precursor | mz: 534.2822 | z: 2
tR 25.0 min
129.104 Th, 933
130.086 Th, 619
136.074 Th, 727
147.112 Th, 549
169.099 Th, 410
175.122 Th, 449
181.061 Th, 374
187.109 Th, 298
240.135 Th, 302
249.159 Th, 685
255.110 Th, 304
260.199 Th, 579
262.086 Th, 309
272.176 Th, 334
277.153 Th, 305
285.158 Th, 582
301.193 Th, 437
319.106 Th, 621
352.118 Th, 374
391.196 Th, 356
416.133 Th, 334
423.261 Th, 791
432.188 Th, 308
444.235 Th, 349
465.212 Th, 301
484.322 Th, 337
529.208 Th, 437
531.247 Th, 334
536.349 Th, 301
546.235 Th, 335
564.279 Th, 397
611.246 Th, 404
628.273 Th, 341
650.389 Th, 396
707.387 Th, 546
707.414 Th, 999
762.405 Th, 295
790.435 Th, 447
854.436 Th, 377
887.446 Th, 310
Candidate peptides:
#1 VNM(ox)GNIYLK (99%)
Modified residues: oxidation on M3
Molecular formula: C47H78N12O14S
Theoretical neutral mass: 1066.5481 Da
Precursor error: +1.6 ppm
Backbone bonds with an ion: 7 of 8
From protein: Intraflagellar transport protein 88 homolog (Ift88, Q61371)
Residues: 236-244
Measured neutral mass: 1066.550 Da
Order not fixed by the main ion series: V1-N2
Fragment assignments: 707.414 y(6) | 129.104 y(1)-H2O | 423.261 y(3) | 136.074 imm(Y) | 319.106 int(NM(ox)G) | 130.086 y(1)-NH3 | 285.158 int(GNI) | 260.199 y(2) | 147.112 y(1) | 650.389 y(5) | 854.436 y(7) | 391.196 int(NIY) | 628.273 b(6)-NH3 | 536.349 y(4)

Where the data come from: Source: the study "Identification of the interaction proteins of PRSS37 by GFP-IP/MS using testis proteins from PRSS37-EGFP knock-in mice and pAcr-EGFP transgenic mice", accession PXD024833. Biological source: Mus musculus. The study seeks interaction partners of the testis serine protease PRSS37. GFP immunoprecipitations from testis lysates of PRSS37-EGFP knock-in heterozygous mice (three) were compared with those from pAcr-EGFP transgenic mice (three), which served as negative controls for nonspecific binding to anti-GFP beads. Sample conditions: material: testis; genotype: PRSS37-EGFP knock-in heterozygous; extract: anti-GFP immunoprecipitation. Proteins were proteolysed with trypsin. Note that the instrument was TripleTOF 5600.